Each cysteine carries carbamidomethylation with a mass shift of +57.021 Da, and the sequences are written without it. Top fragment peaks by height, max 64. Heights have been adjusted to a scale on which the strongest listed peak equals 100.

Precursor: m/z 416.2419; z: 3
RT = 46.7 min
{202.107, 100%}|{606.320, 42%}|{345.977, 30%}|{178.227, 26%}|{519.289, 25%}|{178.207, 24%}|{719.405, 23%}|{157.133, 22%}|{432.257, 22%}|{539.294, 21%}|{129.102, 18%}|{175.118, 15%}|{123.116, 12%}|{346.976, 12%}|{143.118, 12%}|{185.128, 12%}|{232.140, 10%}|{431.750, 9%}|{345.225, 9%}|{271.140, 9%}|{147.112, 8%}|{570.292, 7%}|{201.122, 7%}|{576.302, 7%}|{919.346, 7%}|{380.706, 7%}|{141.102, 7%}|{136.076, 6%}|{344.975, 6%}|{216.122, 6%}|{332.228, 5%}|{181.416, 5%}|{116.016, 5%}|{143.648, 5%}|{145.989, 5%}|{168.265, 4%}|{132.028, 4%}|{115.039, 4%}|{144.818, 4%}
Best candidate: LATK(gg)LSSSLGR
Assignment confidence: firm, 99%
Bonds covered: 8 of 10 | Organism: Homo sapiens | Observed mass: 1245.704 Da | Residues the ladder does not order: L1-A2, T3-K4
Fragment matches:
{202.107, 100%} = n/a|{606.320, 42%} = y6|{345.977, 30%} = n/a|{178.227, 26%} = n/a|{519.289, 25%} = y5|{178.207, 24%} = n/a|{719.405, 23%} = y7|{157.133, 22%} = a2|{432.257, 22%} = y4|{539.294, 21%} = n/a|{129.102, 18%} = n/a|{175.118, 15%} = y1|{123.116, 12%} = n/a|{346.976, 12%} = n/a|{143.118, 12%} = n/a|{185.128, 12%} = b2|{232.140, 10%} = y2|{431.750, 9%} = n/a|{345.225, 9%} = y3|{271.140, 9%} = n/a|{147.112, 8%} = n/a|{570.292, 7%} = n/a|{201.122, 7%} = n/a|{576.302, 7%} = n/a|{919.346, 7%} = n/a|{380.706, 7%} = n/a|{141.102, 7%} = n/a|{136.076, 6%} = n/a|{344.975, 6%} = n/a|{216.122, 6%} = n/a|{332.228, 5%} = n/a|{181.416, 5%} = n/a|{116.016, 5%} = n/a|{143.648, 5%} = n/a|{145.989, 5%} = n/a|{168.265, 4%} = n/a|{132.028, 4%} = n/a|{115.039, 4%} = n/a|{144.818, 4%} = n/a

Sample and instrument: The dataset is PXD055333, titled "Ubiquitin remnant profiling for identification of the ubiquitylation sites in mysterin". Sample organism: Homo sapiens. Experimental condition: strain: HEK293T; material: cells; genotype: mysterin ATPase mutant (K2426A/K2775A) overexpression; extract: K-ε-GG ubiquitin remnant peptide enrichment. Enzymatic digestion was performed using trypsin. Spectra were recorded on Orbitrap Fusion Lumos using HCD fragmentation.